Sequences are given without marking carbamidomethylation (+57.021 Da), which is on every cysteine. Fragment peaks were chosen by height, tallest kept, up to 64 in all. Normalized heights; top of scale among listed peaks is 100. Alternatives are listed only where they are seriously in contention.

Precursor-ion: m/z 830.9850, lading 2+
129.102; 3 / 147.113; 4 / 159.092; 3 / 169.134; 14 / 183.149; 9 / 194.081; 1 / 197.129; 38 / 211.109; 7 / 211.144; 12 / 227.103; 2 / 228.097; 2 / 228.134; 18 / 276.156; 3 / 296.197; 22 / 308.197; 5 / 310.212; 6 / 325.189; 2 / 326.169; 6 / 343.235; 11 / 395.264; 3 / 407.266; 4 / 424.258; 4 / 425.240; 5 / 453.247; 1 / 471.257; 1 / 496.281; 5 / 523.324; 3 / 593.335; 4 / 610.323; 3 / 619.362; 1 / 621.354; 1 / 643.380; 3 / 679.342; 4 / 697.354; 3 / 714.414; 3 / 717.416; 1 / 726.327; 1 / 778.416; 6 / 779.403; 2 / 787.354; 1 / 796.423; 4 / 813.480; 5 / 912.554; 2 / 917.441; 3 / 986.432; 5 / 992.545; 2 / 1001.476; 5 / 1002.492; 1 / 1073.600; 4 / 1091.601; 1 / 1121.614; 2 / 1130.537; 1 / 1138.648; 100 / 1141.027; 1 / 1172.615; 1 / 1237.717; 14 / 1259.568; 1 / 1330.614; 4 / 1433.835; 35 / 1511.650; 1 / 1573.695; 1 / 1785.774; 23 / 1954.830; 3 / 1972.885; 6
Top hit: VQPVVPEVVANSVPVK
Est. probability: 0.99
Mods: none | Theoretical neutral mass: 1659.9560 Da | Error: -0.3 ppm | Bonds covered: 10 of 15 | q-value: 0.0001 | Protein's organism: Trichoplusia ni | Observed mass: 1659.955 Da
Annotated peaks:
129.102; 3 "y1-H2O" / 147.113; 4 "y1" / 159.092; 3 "?" / 169.134; 14 "internal PV-CO" / 183.149; 9 "?" / 194.081; 1 "?" / 197.129; 38 "internal PV" / 211.109; 7 "b2-NH3" / 211.144; 12 "?" / 227.103; 2 "internal PE" / 228.097; 2 "?" / 228.134; 18 "b2" / 276.156; 3 "?" / 296.197; 22 "internal PVV" / 308.197; 5 "?" / 310.212; 6 "?" / 325.189; 2 "b3" / 326.169; 6 "internal VPE" / 343.235; 11 "y3" / 395.264; 3 "?" / 407.266; 4 "?" / 424.258; 4 "b4" / 425.240; 5 "internal VVPE" / 453.247; 1 "?" / 471.257; 1 "?" / 496.281; 5 "?" / 523.324; 3 "b5" / 593.335; 4 "?" / 610.323; 3 "internal PEVVAN" / 619.362; 1 "y12^2" / 621.354; 1 "?" / 643.380; 3 "y6" / 679.342; 4 "?" / 697.354; 3 "?" / 714.414; 3 "y7" / 717.416; 1 "y14^2" / 726.327; 1 "?" / 778.416; 6 "?" / 779.403; 2 "?" / 787.354; 1 "?" / 796.423; 4 "?" / 813.480; 5 "y8" / 912.554; 2 "y9" / 917.441; 3 "?" / 986.432; 5 "?" / 992.545; 2 "?" / 1001.476; 5 "?" / 1002.492; 1 "?" / 1073.600; 4 "?" / 1091.601; 1 "?" / 1121.614; 2 "y11-NH3" / 1130.537; 1 "?" / 1138.648; 100 "y11" / 1141.027; 1 "?" / 1172.615; 1 "?" / 1237.717; 14 "y12" / 1259.568; 1 "?" / 1330.614; 4 "?" / 1433.835; 35 "y14" / 1511.650; 1 "?" / 1573.695; 1 "?" / 1785.774; 23 "?" / 1954.830; 3 "?" / 1972.885; 6 "?"

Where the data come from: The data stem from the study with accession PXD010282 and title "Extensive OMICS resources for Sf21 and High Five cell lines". The study's record names Spodoptera frugiperda and Trichoplusia ni. Protein cleavage by trypsin. These are deconvoluted peaks, so an ion of higher charge, the precursor included, can appear at its 1+ m/z.